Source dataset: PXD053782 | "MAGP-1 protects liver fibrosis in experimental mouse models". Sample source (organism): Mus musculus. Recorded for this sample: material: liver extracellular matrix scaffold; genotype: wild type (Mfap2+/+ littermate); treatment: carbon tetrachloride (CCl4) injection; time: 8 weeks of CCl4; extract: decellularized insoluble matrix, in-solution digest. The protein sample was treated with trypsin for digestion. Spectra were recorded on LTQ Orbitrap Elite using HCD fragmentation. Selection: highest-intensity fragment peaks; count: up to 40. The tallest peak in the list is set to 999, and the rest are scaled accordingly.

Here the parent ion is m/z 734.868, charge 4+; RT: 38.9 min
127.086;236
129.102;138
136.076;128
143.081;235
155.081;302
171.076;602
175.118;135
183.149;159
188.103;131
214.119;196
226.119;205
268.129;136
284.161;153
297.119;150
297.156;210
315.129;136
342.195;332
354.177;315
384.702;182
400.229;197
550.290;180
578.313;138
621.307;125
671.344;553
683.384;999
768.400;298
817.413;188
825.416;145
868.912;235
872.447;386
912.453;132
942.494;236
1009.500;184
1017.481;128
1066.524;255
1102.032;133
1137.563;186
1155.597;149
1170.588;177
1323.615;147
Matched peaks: y1 = 175.118, y4 = 400.229, y7 = 683.384, y7^2 = 342.195, b2 = 155.081, b3 = 226.119, b7 = 550.290, b10 = 817.413, b14 = 1170.588, b16-NH3 = 1323.615, a2 = 127.086, int. GPP(ox) = 268.129, int. P(ox)GL = 284.161, int. GGSP(ox) = 315.129, int. PAGQ = 354.177
Interpretation: GPAGPIGPP(ox)GPAGQP(ox)GDKGEGGSP(ox)GLP(ox)GIAGPR
Confidence: 30%
Measured neutral mass: 2935.443 Da